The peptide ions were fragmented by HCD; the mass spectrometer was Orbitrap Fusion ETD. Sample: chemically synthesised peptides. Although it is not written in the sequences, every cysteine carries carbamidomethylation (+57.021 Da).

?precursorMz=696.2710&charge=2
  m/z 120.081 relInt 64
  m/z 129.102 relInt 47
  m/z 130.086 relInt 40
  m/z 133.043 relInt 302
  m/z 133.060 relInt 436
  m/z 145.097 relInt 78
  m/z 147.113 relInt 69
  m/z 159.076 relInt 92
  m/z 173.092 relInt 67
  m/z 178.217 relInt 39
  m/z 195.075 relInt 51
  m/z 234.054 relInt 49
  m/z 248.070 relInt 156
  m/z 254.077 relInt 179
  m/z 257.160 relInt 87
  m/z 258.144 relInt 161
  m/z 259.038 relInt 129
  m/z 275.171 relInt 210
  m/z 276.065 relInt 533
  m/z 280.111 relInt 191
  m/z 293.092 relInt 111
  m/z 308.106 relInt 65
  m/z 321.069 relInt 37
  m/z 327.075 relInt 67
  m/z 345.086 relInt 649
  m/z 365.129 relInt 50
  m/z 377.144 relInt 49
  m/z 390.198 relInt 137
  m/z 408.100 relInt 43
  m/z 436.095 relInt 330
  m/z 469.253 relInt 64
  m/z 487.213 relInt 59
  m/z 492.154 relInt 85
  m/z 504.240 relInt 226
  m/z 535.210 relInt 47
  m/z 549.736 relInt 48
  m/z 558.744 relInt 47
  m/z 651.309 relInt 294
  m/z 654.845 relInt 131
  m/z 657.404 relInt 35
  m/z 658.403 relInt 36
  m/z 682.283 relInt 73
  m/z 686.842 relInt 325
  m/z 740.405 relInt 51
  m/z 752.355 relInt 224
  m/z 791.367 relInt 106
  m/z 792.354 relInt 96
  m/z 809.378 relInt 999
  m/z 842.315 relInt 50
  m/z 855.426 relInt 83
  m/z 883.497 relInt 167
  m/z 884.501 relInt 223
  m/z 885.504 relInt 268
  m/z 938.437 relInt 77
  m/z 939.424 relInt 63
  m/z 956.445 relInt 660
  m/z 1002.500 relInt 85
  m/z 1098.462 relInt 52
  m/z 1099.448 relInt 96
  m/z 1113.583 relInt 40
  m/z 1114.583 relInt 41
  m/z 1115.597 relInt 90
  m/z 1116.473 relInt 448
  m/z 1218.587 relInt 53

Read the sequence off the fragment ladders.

The precursor appears at m/z 696.2710 with charge 2+; its neutral mass is 1390.527 Da.

y series, C-terminal residue first, counted from water plus a proton (19.018):
y1 147.113: +128.095 = K
y2 275.171: +128.058 = Q
y3 390.198: +115.027 = D
y4 504.240: +114.042 = N
y5 651.309: +147.069 = F
y6 752.355: +101.046 = T
y7 809.378: +57.023 = G
y8 956.445: +147.067 = F
y9 1116.473: +160.028 = C(+57.02)
Spacing between the final y ion and MH+: 275.06 = maybe C(+57.02) + D; order not shown

Starting from a proton (1.007), the b series reads from the N-terminus:
b2 276.065: +275.058 = maybe C(+57.02) + D; order not shown
b3 436.095: +160.030 = C(+57.02)

Result: (275.058 Da)CFGTFNDQK, incomplete where a mass is shown.

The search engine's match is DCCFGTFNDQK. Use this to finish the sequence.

DC(+57.02) weighs 275.058, for the gap of 275.058.
Calculated mass 1390.528 Da; observed 1390.527 Da.

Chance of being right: 99%
Matched peaks:
120.081  imm. F
129.102  y1-H2O+
130.086  y1-NH3+
133.043  imm. C(cam)
147.113  y1+
159.076  int. GT
248.070  a2+
257.160  y2-H2O+
258.144  y2-NH3+
275.171  y2+
276.065  b2+
280.111  int. CF-CO
308.106  int. CF
321.069  int. CC
365.129  int. CFG
390.198  y3+
408.100  a3+
436.095  b3+
487.213  y4-NH3+
504.240  y4+
549.736  y9-H2O++
558.744  y9++
651.309  y5+
752.355  y6+
791.367  y7-H2O+
792.354  y7-NH3+
809.378  y7+
938.437  y8-H2O+
939.424  y8-NH3+
956.445  y8+
1098.462  y9-H2O+
1099.448  y9-NH3+
1116.473  y9+
Looks chimeric with: QM(+15.99)TEPELQQLR [z=2] - b3+ 377.144, y5+ 657.404, y7+ 883.497, y9+ 1113.583